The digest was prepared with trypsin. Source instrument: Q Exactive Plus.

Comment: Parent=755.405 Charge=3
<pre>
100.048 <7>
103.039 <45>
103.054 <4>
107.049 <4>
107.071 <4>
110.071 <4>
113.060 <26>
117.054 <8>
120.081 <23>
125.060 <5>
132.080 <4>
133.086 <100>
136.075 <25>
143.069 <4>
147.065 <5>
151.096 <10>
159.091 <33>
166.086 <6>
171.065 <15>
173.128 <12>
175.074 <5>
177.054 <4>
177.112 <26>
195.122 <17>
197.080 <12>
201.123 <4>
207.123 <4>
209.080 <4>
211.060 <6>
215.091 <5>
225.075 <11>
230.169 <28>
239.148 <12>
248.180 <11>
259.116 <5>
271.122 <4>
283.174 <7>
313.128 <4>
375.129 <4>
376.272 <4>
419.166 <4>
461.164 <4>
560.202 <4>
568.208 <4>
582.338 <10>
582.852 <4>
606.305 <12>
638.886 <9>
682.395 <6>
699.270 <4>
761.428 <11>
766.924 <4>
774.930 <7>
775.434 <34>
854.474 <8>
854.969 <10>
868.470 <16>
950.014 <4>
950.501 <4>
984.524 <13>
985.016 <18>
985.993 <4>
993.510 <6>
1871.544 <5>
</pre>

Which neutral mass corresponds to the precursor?
Computed: 2263.193 Da. Method: (m/z − 1.00728) × 3.

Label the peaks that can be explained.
{"120.08": "Imm-F", "136.08": "Imm-Y", "159.09": "Imm-W", "166.09": "y1", "230.17": "tag ion", "582.34": "b6²⁺", "606.31": "b3", "638.89": "b7²⁺", "682.40": "b8²⁺", "766.92": "b10-NH3²⁺", "775.43": "b10²⁺", "868.47": "b11²⁺", "950.01": "b12²⁺", "984.52": "b13-H2O²⁺", "985.02": "b13-NH3²⁺", "993.51": "b13²⁺"}

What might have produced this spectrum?
[+229.1629]-NFDISK[+229.1629]ISGEWYSIF (confident)

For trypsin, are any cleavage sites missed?
Count: 1. Location: after K6.

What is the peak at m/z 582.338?
It is b6²⁺ at m/z 582.338: the first 6 residues (NFDISK), charge 2+.

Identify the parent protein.
Major allergen Equ c 1 (Q95182), residues 27 to 41 (not unique: other genes encoding it, 3).

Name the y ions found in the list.
y1.